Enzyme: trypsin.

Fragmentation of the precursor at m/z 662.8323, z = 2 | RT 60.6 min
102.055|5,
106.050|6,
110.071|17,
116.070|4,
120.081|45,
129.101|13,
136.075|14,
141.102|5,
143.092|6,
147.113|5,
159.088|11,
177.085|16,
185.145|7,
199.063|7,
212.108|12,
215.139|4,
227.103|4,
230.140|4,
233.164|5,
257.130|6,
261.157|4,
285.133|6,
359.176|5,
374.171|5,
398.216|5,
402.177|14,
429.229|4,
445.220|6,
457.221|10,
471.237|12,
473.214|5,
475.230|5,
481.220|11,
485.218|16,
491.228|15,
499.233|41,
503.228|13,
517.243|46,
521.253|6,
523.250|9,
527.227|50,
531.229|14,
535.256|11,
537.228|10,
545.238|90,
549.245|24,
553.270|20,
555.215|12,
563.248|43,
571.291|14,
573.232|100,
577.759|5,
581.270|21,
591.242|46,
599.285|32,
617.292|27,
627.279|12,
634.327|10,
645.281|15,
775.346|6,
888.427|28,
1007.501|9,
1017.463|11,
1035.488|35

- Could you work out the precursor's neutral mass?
  A neutral mass of 1323.650 Da follows from (m/z − 1.00728) × 2.

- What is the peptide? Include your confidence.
  TYHFLPEFLAS
Match confidence: 0.99

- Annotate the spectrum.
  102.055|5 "immonium E",
106.050|6 "y1",
110.071|17 "immonium H",
116.070|4 "none",
120.081|45 "immonium F",
129.101|13 "none",
136.075|14 "immonium Y",
141.102|5 "none",
143.092|6 "none",
147.113|5 "none",
159.088|11 "none",
177.085|16 "y2",
185.145|7 "none",
199.063|7 "none",
212.108|12 "none",
215.139|4 "none",
227.103|4 "none",
230.140|4 "none",
233.164|5 "none",
257.130|6 "none",
261.157|4 "none",
285.133|6 "none",
359.176|5 "none",
374.171|5 "int. PEF",
398.216|5 "int. HFL",
402.177|14 "b3",
429.229|4 "none",
445.220|6 "none",
457.221|10 "none",
471.237|12 "none",
473.214|5 "none",
475.230|5 "none",
481.220|11 "none",
485.218|16 "none",
491.228|15 "none",
499.233|41 "none",
503.228|13 "none",
517.243|46 "none",
521.253|6 "a4",
523.250|9 "none",
527.227|50 "none",
531.229|14 "b4-18",
535.256|11 "none",
537.228|10 "none",
545.238|90 "none",
549.245|24 "b4",
553.270|20 "none",
555.215|12 "none",
563.248|43 "none",
571.291|14 "none",
573.232|100 "none",
577.759|5 "none",
581.270|21 "none",
591.242|46 "none",
599.285|32 "none",
617.292|27 "none",
627.279|12 "none",
634.327|10 "none",
645.281|15 "none",
775.346|6 "none",
888.427|28 "b7",
1007.501|9 "a8",
1017.463|11 "none",
1035.488|35 "b8"

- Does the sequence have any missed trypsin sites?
  No missed sites.

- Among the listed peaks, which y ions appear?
  y1 and y2.